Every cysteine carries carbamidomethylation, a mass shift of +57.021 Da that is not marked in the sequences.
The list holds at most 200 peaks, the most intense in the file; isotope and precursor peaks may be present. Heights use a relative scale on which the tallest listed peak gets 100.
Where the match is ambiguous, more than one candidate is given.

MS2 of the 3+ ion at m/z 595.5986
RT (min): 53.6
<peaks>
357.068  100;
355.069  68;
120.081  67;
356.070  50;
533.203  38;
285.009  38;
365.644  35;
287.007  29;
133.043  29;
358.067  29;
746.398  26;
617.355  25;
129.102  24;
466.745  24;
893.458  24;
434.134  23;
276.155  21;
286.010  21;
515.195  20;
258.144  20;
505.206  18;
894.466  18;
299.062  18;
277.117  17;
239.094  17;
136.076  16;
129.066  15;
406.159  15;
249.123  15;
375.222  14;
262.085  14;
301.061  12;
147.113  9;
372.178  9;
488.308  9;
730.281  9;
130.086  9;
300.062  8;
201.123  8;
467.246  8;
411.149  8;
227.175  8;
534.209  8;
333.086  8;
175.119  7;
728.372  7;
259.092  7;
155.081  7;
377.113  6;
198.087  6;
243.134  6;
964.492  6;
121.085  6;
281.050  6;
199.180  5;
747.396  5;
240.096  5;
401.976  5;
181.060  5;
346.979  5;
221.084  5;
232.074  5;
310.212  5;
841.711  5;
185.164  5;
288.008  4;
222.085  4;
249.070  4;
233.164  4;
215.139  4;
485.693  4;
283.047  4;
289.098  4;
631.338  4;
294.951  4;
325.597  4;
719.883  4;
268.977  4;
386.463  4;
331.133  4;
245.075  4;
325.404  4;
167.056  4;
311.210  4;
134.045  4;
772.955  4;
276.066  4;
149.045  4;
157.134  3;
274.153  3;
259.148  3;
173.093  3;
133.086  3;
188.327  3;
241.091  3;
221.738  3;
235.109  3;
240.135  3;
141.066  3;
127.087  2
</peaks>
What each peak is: imm F at 120.081, imm F isotope at 121.085, y(1)-H2O at 129.102, y(1)-NH3 at 130.086, imm C(cam) at 133.043, imm C(cam) isotope at 134.045, y(1) at 147.113, y(2)-H2O at 258.144, y(2)-H2O isotope at 259.148, b(2) at 262.085, y(2) at 276.155, internal-CDG at 333.086, internal-EEL at 372.178, y(3) at 375.222, b(3) at 377.113, internal-FEE at 406.159, b(4) at 434.134, y(4) at 488.308, a(5) at 505.206, b(5)-H2O at 515.195, b(5) at 533.203, b(5) isotope at 534.209, y(5) at 617.355, y(6)-H2O at 728.372, y(6) at 746.398, y(6) isotope at 747.396, y(7) at 893.458, y(7) isotope at 894.466, y(8) at 964.492
First choice: TCDGVQCAFEELVEK (near certain)
Elemental formula: C74H117N19O28S2
Monoisotopic mass: 1783.7757 Da
Explained intensity: 39%
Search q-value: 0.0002
Precursor neutral mass: 1783.774 Da

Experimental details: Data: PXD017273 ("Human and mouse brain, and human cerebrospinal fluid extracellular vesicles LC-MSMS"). Species in the dataset: Homo sapiens and Mus musculus. The study develops and quality-controls protocols for separating extracellular vesicles from human and mouse brain tissue and from human cerebrospinal fluid, characterising them biophysically and by proteomics. This deposited run covers the proteome of extracellular vesicles isolated from human cerebrospinal fluid. The digesting enzyme was trypsin. Instrument: Q Exactive HF; fragmentation: HCD.